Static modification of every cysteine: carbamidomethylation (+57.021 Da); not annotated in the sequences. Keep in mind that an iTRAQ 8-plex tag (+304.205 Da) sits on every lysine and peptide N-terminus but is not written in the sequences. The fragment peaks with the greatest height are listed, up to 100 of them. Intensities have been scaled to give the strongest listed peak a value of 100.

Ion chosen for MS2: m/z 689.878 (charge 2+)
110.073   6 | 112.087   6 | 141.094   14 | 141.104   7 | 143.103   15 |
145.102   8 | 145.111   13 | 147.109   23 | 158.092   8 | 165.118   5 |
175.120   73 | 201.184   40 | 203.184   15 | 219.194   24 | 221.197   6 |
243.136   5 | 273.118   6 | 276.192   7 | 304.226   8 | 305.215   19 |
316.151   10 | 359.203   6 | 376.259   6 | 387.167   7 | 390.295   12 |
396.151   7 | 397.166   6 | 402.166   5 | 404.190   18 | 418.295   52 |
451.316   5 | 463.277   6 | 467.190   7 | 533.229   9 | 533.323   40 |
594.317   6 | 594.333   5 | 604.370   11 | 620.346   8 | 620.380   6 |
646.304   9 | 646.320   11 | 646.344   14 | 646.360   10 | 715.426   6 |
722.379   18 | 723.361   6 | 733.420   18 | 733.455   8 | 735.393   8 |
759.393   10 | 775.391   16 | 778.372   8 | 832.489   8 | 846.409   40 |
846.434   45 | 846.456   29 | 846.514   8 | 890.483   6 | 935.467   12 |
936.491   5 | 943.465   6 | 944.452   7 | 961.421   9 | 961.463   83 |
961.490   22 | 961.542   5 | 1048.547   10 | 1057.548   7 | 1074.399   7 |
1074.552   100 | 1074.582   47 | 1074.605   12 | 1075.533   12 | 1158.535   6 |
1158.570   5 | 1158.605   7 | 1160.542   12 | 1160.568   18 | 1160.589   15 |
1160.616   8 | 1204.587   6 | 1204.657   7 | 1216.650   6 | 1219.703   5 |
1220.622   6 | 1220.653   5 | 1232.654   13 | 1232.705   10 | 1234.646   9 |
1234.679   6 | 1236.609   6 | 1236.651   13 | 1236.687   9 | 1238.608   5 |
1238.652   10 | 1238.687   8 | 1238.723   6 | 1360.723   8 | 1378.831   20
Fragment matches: immonium R-NH3 = 112.087, y1-NH3 = 158.092, y1 = 175.120, y2-NH3 = 273.118, cleaved tag = 305.215, DSL internal = 316.151, y3-NH3 = 387.167, a1 = 390.295, y3 = 404.190, b1 = 418.295, y4 = 533.229, b2 = 533.323, b3 = 620.346, y5 = 646.320, b4-H2O = 715.426, y6 = 759.393, y7 = 846.434, b5 = 846.514, y8-H2O = 943.465, y8 = 961.463, b8 = 1204.657
Peptide call: IDSLLENDR, probability 0.99
PTMs: only the fixed ones | Backbone bonds with an ion: 7 of 8 | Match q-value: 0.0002 | Protein: Clusterin (CLU, A0ABI7ZKA1) | Position in protein: 169-177

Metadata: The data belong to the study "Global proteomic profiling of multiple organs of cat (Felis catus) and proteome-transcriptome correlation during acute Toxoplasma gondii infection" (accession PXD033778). The sample analysed here came from Felis catus. Experimental condition: time: 7 days post-infection. Enzyme used for proteolysis: trypsin. Tandem mass spectra were obtained on TripleTOF 5600.